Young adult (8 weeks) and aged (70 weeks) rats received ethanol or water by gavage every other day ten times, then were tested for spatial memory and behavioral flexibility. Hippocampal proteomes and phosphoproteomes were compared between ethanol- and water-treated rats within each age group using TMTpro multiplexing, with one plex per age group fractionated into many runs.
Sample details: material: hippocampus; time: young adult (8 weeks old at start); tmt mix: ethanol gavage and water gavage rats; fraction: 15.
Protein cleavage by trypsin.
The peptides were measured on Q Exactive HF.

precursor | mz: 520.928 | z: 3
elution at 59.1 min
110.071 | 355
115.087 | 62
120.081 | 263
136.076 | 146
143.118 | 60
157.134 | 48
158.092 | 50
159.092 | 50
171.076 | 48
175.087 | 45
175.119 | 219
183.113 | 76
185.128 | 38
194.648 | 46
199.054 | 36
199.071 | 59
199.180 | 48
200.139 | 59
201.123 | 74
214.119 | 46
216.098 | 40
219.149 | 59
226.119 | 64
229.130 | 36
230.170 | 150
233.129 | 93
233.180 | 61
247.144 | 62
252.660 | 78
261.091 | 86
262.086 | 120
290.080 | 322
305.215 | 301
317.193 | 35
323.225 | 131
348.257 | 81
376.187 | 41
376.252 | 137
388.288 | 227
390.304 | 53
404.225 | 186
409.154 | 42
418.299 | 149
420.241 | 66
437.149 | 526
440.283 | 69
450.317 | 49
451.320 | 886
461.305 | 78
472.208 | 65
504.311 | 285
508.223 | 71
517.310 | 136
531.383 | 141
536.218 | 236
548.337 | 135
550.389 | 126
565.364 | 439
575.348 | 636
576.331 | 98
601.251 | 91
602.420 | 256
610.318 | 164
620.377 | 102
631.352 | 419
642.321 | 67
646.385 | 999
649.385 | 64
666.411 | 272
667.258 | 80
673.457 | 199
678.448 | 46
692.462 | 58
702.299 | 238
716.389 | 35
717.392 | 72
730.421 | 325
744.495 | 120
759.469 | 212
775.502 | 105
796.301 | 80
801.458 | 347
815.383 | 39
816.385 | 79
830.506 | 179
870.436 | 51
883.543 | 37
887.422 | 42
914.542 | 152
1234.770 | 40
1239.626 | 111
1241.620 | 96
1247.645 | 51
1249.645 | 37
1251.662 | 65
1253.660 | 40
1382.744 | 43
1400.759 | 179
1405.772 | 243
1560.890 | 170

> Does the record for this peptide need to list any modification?
Yes, as follows: carbamidomethylation on C1 and a TMTpro tag on K10.

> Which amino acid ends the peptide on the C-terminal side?
K = lysine.

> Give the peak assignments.
451.32 y1+; 565.36 y2+; 666.41 y3+; 290.08 b2+; 437.15 b3+; 536.22 b4+; 667.26 b5+; 796.30 b6+; 548.34 y2-NH3+; 649.39 y3-NH3+; 1382.74 y9-H2O+; 262.09 a2+; 409.15 a3+; 508.22 a4+; 376.19 int EFV; 120.08 Imm-F; 305.22 tag ion

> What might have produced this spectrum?
C[Carbamidomethyl]EFVMEVTNK[TMTpro] 99%

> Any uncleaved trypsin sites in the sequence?
None were missed.

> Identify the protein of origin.
UTP--glucose-1-phosphate uridylyltransferase (Ugp2, A0A9K3Y8H8), residues 276 to 285.